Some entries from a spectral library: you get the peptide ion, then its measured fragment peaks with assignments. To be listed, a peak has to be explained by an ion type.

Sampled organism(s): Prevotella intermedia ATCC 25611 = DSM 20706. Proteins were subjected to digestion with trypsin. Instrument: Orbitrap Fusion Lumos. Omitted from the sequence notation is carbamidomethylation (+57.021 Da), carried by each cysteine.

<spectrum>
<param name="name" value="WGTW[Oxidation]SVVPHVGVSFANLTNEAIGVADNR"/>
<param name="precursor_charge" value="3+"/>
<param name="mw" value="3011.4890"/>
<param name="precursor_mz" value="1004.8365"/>
<mz>110.07 120.08 159.09 175.12 207.12 216.10 235.12 237.13 244.09 244.11 272.14 289.16 304.13 315.13 334.19 345.16 387.16 391.21 404.19 416.18 433.26 475.23 490.28 547.23 574.30 577.31 614.29 616.25 631.32 715.32 744.40 814.39 815.44 832.40 926.47 944.48 1041.50 1058.52 1066.51 1082.55 1091.05 1141.57 1142.55 1159.57 1165.58 1272.65 1321.66 1325.67 1368.69 1369.67 1386.69 1457.73 1604.80 1674.80 1691.83 1740.84 1847.92 1947.00</mz>
<h>4 5 33 10 5 6 28 3 7 20 9 88 6 8 11 16 4 8 7 4 4 28 14 5 12 5 5 5 100 5 47 5 59 6 8 28 8 51 4 10 14 5 9 75 5 15 4 6 5 8 20 12 6 3 9 4 13 5</h>
<label>"imm(H)" "imm(F)" "imm(W)" "y1" "internal PH-CO" "internal TN" "internal PH" "internal HV" "internal NE" "b2" "y2-NH3" "y2" "internal TW[Oxidation]" "internal NEA" "internal VPH" "b3" "y3-NH3" "internal PHVG" "y3" "internal TNEA" "internal VVPH" "y4" "internal PHVGV" "b4" "y5" "internal PHVGVS" "y6-NH3" "b5-H2O" "y6" "b6-H2O" "y7" "b7-H2O" "y8" "b7" "y9-H2O" "y9" "y10-NH3" "y10" "b9" "y21-NH3++" "y21++" "y11-H2O" "y11-NH3" "y11" "b10" "y12" "b12" "y25-H2O++" "y13-H2O" "y13-NH3" "y13" "y14" "y15" "y16-NH3" "y16" "b16" "y18" "y19"</label>
</spectrum>
Match confidence: 0.90

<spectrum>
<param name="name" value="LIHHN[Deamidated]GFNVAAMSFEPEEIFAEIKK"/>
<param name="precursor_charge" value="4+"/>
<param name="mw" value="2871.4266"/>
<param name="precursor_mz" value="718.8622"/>
<mz>110.07 115.09 120.08 129.10 130.09 143.08 147.11 199.18 207.11 227.10 235.11 275.21 277.12 348.16 356.15 364.15 364.23 388.29 410.71 467.73 469.23 495.19 517.26 552.78 588.30 588.37 602.33 697.34 735.44 783.90 820.41 848.53 849.43 884.94 885.44 911.45 920.46 934.45 977.56 1033.52 1175.59 1203.66 1332.70 1333.71 1479.78 1566.80</mz>
<h>9 5 17 14 8 6 13 10 14 7 15 8 10 6 9 12 8 6 5 84 7 5 42 30 17 12 37 13 22 17 6 11 6 7 8 8 7 25 11 7 7 100 9 12 8 7</h>
<label>"imm(H)" "internal AA-CO" "imm(F)" "y1-H2O" "y1-NH3" "internal AA" "y1" "a2" "internal SF-CO" "internal EP" "internal SF" "y2" "internal FE" "internal FAE" "internal EPE" "internal SFE" "b3" "y3" "b7++" "b8++" "internal PEEI" "internal MSFE" "b9++" "b10++" "b11++" "y5" "y10++" "b13++" "y6" "y13++" "b7" "y7" "y14++" "y15++" "y15++ isotope" "y16-H2O++" "y16++" "b8" "y8" "b9" "b11" "y10" "y11" "y11 isotope" "y12" "y13"</label>
</spectrum>
Match confidence: 0.90

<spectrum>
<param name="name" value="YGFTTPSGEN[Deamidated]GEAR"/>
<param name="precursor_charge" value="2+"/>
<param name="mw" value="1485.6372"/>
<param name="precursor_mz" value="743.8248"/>
<mz>120.08 136.08 175.12 185.09 221.09 231.11 246.16 249.12 288.13 306.14 368.16 432.22 451.20 459.20 469.21 547.25 552.25 733.31 820.34 899.38 917.39 1018.44 1119.49</mz>
<h>18 10 4 4 9 2 5 3 6 2 3 11 5 9 3 3 4 5 7 4 100 19 13</h>
<label>"imm(F)" "imm(Y)" "y1" "internal PS" "b2" "internal FT-H2O" "y2" "internal FT" "internal GFT-H2O" "internal GFT" "b3" "y4" "b4-H2O" "y9++" "b4" "y5" "b5-H2O" "y7" "y8" "y9-H2O" "y9" "y10" "y11"</label>
</spectrum>
Match confidence: 0.99

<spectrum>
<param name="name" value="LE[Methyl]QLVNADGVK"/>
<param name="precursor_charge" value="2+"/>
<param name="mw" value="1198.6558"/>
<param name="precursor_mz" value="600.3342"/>
<mz>86.10 101.07 129.10 130.09 147.11 186.09 214.12 214.15 229.15 242.15 254.11 257.15 272.12 285.15 303.20 341.22 351.69 367.20 385.21 400.18 418.23 463.26 489.27 498.29 534.79 586.28 603.31 684.36 702.38 815.46 925.51 926.49 943.52 1086.58</mz>
<h>26 16 11 3 16 4 3 5 100 5 9 40 7 3 26 3 3 3 28 3 9 30 15 4 10 5 50 3 59 52 9 35 54 7</h>
<label>"imm(L/I)" "imm(Q)" "y1-H2O" "y1-NH3" "y1" "internal NA" "internal VN" "internal QL-CO" "a2" "internal QL" "internal E[Methyl]Q-H2O" "b2" "internal E[Methyl]Q" "internal VNA" "y3" "internal QLV" "y7++" "b3-H2O" "b3" "internal VNAD" "y4" "y9-H2O++" "y5" "b4" "y10-H2O++" "y6-NH3" "y6" "y7-H2O" "y7" "y8" "y9-H2O" "y9-NH3" "y9" "y10"</label>
</spectrum>
Match confidence: 0.90

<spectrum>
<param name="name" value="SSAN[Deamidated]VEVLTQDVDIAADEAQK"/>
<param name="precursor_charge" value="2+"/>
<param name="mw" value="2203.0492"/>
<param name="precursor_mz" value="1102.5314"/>
<mz>187.11 215.10 228.10 229.12 258.14 275.17 286.14 300.15 330.13 344.14 346.21 361.14 415.18 432.21 443.21 460.20 475.25 571.24 589.25 590.28 661.31 688.31 732.35 845.43 960.46 1059.53 1174.56 1285.59 1302.61 1403.66 1516.75 1615.81 1744.86</mz>
<h>39 15 33 41 34 14 14 21 15 29 24 19 25 46 25 23 57 22 22 52 84 18 81 42 77 32 51 32 26 100 92 48 38</h>
<label>"internal N[Deamidated]V-CO" "internal N[Deamidated]V" "b3-H2O" "internal VE" "y2-NH3" "y2" "internal AN[Deamidated]V" "internal DIA" "internal DVD" "internal N[Deamidated]VE" "y3" "b4" "internal AN[Deamidated]VE" "a5" "internal N[Deamidated]VEV" "b5" "y4" "b6-H2O" "b6" "y5" "y6" "b7" "y7" "y8" "y9" "y10" "y11" "y12-NH3" "y12" "y13" "y14" "y15" "y16"</label>
</spectrum>
Match confidence: 0.98